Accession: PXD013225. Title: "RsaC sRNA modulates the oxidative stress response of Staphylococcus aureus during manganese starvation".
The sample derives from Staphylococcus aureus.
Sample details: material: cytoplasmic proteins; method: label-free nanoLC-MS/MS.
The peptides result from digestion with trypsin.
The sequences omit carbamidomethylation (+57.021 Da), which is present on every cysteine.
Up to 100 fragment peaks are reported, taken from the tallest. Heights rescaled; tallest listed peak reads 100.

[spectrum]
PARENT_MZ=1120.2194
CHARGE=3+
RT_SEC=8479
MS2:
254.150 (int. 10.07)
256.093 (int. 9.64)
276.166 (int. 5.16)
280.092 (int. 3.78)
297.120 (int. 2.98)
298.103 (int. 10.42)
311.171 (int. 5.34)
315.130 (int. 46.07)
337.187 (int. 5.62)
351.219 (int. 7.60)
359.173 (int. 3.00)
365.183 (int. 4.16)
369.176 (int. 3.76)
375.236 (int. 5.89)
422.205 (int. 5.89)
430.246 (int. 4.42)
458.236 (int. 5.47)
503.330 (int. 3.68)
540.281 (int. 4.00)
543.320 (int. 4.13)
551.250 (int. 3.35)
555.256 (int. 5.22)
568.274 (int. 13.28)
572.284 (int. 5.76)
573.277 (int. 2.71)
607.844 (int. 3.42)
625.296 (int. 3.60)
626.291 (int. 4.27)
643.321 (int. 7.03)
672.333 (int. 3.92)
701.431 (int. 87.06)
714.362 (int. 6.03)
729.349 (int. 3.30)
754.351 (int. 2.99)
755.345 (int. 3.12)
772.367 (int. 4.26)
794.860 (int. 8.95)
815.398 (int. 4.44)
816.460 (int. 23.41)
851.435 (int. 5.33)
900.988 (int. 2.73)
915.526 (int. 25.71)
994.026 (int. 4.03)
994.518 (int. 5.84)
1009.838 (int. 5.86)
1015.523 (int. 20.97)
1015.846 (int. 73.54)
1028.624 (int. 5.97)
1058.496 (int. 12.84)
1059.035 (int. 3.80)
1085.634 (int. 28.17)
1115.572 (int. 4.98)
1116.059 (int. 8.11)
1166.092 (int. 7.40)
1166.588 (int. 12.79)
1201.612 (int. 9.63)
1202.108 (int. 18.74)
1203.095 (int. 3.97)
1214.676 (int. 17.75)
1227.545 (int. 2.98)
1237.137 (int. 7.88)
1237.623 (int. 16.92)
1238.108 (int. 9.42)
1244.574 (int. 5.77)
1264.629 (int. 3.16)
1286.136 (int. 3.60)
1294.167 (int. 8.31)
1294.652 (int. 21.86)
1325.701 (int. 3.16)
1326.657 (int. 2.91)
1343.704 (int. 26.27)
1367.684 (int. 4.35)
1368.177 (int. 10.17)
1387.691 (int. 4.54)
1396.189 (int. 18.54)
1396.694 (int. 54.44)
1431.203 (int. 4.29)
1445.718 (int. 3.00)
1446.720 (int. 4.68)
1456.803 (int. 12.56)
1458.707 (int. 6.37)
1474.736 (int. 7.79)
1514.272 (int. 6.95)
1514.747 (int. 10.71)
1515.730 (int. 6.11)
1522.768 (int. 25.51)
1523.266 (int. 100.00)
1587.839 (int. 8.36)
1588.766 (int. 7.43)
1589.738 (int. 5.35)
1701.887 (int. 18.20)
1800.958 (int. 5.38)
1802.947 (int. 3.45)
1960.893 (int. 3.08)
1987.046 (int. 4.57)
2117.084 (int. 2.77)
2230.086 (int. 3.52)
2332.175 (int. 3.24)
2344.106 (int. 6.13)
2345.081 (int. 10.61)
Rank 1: NAEPGVGFNAATNEWVNMLEEGIVDPTKVTR [confident]
PTMs: none
Bonds covered: 24 of 30
Precursor neutral mass: 3357.636 Da
Explained peaks:
276.17	y2
375.24	y3
503.33	y4
701.43	y6
351.22	y6(2+)
816.46	y7
915.53	y8
1028.62	y9
1085.63	y10
543.32	y10(2+)
1214.68	y11
607.84	y11(2+)
1343.70	y12
1456.80	y13
1587.84	y14
1701.89	y15
851.44	y15(2+)
1800.96	y16
900.99	y16(2+)
1987.05	y17
994.03	y17(2+)
1115.57	y19(2+)
1166.09	y20(2+)
1201.61	y21(2+)
1237.14	y22(2+)
1294.17	y23(2+)
1367.68	y24(2+)
1396.19	y25(2+)
1445.72	y26(2+)
1522.77	y28(2+)
315.13	b3
568.27	b6
625.30	b7
772.37	b8
1325.70	y12-H2O
1387.69	y25-NH3(2+)
1514.27	y28-NH3(2+)
297.12	b3-H2O
298.10	b3-NH3
551.25	b6-NH3
754.35	b8-H2O
755.35	b8-NH3
540.28	a6
254.15	int(PGV)
311.17	int(PGVG)
359.17	int(NML)
572.28	int(PGVGFN)
1166.59	y20(2+) 13C
1202.11	y21(2+) 13C
1368.18	y24(2+) 13C
1396.69	y25(2+) 13C